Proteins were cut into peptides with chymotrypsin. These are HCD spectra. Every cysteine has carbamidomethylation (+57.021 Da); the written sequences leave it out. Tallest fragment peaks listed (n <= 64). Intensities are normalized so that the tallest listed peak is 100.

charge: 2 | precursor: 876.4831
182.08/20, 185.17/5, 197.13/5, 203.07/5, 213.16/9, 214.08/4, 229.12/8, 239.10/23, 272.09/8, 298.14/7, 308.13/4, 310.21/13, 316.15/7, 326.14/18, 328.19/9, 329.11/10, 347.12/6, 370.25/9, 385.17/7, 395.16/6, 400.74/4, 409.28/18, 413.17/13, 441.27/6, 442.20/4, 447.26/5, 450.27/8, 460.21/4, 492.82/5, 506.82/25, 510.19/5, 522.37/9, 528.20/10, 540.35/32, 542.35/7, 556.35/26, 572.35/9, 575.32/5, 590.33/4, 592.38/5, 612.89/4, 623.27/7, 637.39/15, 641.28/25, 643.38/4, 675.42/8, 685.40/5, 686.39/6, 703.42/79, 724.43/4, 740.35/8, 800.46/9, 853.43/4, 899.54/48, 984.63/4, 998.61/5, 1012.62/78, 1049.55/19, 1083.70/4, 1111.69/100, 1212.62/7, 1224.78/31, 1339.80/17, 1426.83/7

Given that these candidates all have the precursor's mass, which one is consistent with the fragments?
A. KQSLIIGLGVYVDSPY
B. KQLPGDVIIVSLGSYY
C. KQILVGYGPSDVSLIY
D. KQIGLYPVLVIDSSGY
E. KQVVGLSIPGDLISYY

Candidate D, KQIGLYPVLVIDSSGY. Matched b and y fragment ions: 1 for A, 2 for B, 2 for C, 23 for D and 1 for E.

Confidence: 0.99
Peaks accounted for: y1 = 182.08, y2 = 239.10, y3 = 326.14, y4 = 413.17, y5 = 528.20, y6 = 641.28, y7 = 740.35, y8 = 853.43, y10 = 1049.55, y11 = 1212.62, b3 = 370.25, b5 = 540.35, b6 = 703.42, b8 = 899.54, b8(2+) = 450.27, b9 = 1012.62, b9(2+) = 506.82, b10 = 1111.69, b10(2+) = 556.35, b11 = 1224.78, b11(2+) = 612.89, b12 = 1339.80, b13 = 1426.83, y3-18 = 308.13, y4-18 = 395.16, y5-18 = 510.19, y6-18 = 623.27, b6-18 = 685.40, b6-17 = 686.39, a6 = 675.42, a9 = 984.63, a10 = 1083.70, internal VL-28 = 185.17, internal PV = 197.13, internal DS = 203.07, internal VL = 213.16, internal ID = 229.12, internal IDS-18 = 298.14, internal PVL = 310.21, internal IDS = 316.15, internal VID = 328.19, internal DSSG = 347.12, internal PVLV = 409.28, internal LVID = 441.27, internal IGLY = 447.26, internal PVLVI = 522.37, internal PVLVID = 637.39